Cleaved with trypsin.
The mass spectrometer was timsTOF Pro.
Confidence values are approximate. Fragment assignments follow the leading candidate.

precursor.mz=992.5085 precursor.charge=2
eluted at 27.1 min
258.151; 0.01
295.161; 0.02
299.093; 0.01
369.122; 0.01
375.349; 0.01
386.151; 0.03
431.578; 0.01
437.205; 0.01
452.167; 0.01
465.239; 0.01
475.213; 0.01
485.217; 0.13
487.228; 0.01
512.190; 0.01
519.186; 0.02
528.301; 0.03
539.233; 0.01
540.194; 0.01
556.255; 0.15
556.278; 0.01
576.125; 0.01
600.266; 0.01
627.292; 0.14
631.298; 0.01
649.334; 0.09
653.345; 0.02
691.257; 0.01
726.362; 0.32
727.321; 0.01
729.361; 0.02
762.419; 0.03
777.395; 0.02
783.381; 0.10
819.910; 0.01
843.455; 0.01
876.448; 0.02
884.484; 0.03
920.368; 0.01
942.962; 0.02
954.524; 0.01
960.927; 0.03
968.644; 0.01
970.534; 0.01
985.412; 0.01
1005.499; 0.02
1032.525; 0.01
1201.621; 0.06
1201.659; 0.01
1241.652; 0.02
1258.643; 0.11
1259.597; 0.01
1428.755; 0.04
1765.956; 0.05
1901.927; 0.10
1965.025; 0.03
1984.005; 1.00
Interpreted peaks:
1984.005  precursor
726.362  b7
556.255  b5
627.292  b6
485.217  b4
1258.643  y11
783.381  b8
649.334  y5
1201.621  y10
1428.755  y13
386.151  b3
762.419  y6
876.448  y7
1005.499  y8
Rank 1: [+57.0215]-C[+57.0215]PAVAAVGPVENLPDYVR
Assignment confidence: moderate, 75%
Lower-ranked matches: nothing close